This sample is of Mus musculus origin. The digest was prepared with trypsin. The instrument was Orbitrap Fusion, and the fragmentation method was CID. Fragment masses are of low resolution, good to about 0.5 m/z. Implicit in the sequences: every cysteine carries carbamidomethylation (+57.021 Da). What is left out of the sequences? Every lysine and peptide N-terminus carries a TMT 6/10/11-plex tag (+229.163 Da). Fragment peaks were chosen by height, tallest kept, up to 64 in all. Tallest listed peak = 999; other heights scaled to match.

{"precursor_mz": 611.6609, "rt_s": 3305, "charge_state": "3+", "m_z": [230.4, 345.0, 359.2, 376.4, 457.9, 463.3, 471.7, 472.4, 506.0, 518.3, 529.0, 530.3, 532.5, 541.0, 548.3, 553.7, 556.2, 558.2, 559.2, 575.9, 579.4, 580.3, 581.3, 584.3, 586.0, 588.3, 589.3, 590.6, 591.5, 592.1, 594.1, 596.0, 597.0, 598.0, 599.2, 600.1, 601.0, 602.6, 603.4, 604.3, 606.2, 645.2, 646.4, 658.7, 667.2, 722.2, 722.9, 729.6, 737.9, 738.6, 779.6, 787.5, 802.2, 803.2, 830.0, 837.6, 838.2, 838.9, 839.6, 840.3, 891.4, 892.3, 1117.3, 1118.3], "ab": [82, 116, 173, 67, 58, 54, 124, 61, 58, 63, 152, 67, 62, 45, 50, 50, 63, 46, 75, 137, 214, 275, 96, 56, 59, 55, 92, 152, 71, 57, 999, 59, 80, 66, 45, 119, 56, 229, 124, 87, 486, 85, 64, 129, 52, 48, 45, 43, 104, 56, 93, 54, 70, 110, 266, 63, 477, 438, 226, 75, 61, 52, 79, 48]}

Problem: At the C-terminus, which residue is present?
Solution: R, arginine.

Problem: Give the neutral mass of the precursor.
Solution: 1831.961 Da, which is the difference m/z − 1.00728 multiplied by 3.

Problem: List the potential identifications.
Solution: {"EKPENMQQNTR": "99%"}

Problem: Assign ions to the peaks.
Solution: y4 518.3, y7 891.4, y9++ 559.2, y10++ 737.9, b1 359.2, b4++ 471.7, b5++ 529.0, b6++ 594.1, b7++ 658.7, b9++ 779.6, b10++ 830.0

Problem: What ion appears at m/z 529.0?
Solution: The ion observed at m/z 529.0 is b5++. It represents the first 5 residues (EKPEN), charge 2+.